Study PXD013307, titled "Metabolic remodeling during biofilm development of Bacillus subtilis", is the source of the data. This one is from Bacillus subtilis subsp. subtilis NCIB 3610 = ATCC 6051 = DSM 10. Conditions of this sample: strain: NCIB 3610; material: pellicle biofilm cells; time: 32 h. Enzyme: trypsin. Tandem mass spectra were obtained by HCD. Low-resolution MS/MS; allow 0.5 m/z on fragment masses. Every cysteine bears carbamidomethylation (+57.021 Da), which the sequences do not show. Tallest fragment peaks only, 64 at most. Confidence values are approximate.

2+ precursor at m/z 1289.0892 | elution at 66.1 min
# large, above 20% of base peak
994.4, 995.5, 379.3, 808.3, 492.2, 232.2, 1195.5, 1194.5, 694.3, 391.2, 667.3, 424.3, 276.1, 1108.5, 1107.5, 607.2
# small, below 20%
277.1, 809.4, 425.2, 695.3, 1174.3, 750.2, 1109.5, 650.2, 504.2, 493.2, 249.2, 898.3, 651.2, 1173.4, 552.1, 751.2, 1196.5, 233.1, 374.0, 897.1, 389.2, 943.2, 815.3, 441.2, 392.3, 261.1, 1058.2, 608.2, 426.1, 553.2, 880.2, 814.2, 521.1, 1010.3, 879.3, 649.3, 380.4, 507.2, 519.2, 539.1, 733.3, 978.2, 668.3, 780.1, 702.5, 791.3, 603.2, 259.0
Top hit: YLM(ox)QDFEDDPLSIWNSDIFGR - almost certain
Theoretical neutral mass: 2576.1530 Da | Precursor error: +4.2 ppm | Cleavages seen: 16 of 20 | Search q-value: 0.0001 | Protein: Stage IV sporulation protein A (spoIVA, P35149) | Neutral mass: 2576.164 Da | Residues the ladder does not order: Y1-M3, P10-L11, G20-R21
Ion assignments: 232.2 (y(2)) | 379.3 (y(3)) | 492.2 (y(4)) | 607.2 (y(5)) | 694.3 (y(6)) | 808.3 (y(7)) | 994.4 (y(8)) | 1107.5 (y(9)) | 1194.5 (y(10)) | 424.3 (b(3)) | 552.1 (b(4)) | 667.3 (b(5)) | 814.2 (b(6)) | 943.2 (b(7)) | 1058.2 (b(8)) | 1173.4 (b(9)) | 791.3 (y(7)-NH3) | 259.0 (b(2)-H2O) | 649.3 (b(5)-H2O) | 650.2 (b(5)-NH3) | 249.2 (a(2)) | 380.4 (y(3)+i) | 493.2 (y(4)+i) | 608.2 (y(5)+i) | 668.3 (b(5)+i) | 695.3 (y(6)+i) | 809.4 (y(7)+i)